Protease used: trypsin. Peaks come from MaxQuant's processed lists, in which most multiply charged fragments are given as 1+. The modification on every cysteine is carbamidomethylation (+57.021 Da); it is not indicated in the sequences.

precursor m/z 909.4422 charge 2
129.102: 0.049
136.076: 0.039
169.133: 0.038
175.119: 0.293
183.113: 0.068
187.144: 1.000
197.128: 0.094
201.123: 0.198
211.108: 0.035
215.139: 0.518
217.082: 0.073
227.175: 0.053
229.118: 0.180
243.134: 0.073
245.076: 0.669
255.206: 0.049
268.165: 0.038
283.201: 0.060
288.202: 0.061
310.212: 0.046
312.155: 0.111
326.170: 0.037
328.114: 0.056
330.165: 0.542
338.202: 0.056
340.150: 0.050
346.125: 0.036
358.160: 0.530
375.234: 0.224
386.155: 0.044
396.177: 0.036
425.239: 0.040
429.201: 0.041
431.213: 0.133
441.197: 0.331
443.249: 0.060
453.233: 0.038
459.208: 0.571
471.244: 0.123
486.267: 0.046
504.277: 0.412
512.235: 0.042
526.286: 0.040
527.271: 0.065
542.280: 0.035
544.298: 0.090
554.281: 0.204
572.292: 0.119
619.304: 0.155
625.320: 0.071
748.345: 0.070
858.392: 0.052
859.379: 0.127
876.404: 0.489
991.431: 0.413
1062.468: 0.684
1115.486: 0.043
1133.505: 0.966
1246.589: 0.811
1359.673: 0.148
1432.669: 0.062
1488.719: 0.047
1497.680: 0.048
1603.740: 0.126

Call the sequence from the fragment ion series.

The precursor ion at m/z 909.4422 carries charge 2+, so its neutral mass is 1816.870 Da.

In the y series, reading runs from the C-terminus and begins at water plus a proton (19.018):
y1 175.119: +156.101 = R
y2 288.202: +113.083 = L/I
y3 375.234: +87.032 = S
y4 504.277: +129.043 = E
y5 619.304: +115.027 = D
y6 748.345: +129.041 = E
y7 876.404: +128.059 = Q
y8 991.431: +115.027 = D
y9 1062.468: +71.037 = A
y10 1133.505: +71.037 = A
y11 1246.589: +113.084 = L/I
y12 1359.673: +113.084 = L/I
y13 1488.719: +129.046 = E
y14 1603.740: +115.021 = D
Difference between MH+ and the last y ion: 214.14 = a gap consistent with L/I + T

b ions read from the N-terminal end; the starting point is a proton (1.007):
b2 215.139: +214.132 = a gap consistent with L/I + T
b3 330.165: +115.026 = D
b4 459.208: +129.043 = E
b5 572.292: +113.084 = L/I

From these steps alone: [gap 214.132]DELLAADQEDESLR. L stands for leucine or isoleucine, which have the same mass.

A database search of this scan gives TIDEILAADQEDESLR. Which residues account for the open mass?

214.132: TI, 214.132 by calculation
Calculated mass 1816.869 Da; observed 1816.870 Da.

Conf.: 99%
Explained peaks: 175.119 y1 | 183.113 int(SL-H2O) | 187.144 a2 | 197.128 b2-H2O | 201.123 int(SL) | 215.139 b2 | 217.082 int(ES) | 227.175 int(IL) | 229.118 int(ID) | 243.134 int(EI) | 245.076 int(DE) | 288.202 y2 | 312.155 b3-H2O | 330.165 b3 | 340.150 int(IDE-H2O) | 358.160 int(IDE) | 375.234 y3 | 431.213 a4 | 441.197 b4-H2O | 459.208 b4 | 471.244 int(IDEI) | 486.267 y4-H2O | 504.277 y4 | 544.298 a5 | 554.281 b5-H2O | 572.292 b5 | 619.304 y5 | 748.345 y6 | 858.392 y7-H2O | 859.379 y7-NH3 | 876.404 y7 | 991.431 y8 | 1062.468 y9 | 1115.486 y10-H2O | 1133.505 y10 | 1246.589 y11 | 1359.673 y12 | 1488.719 y13 | 1603.740 y14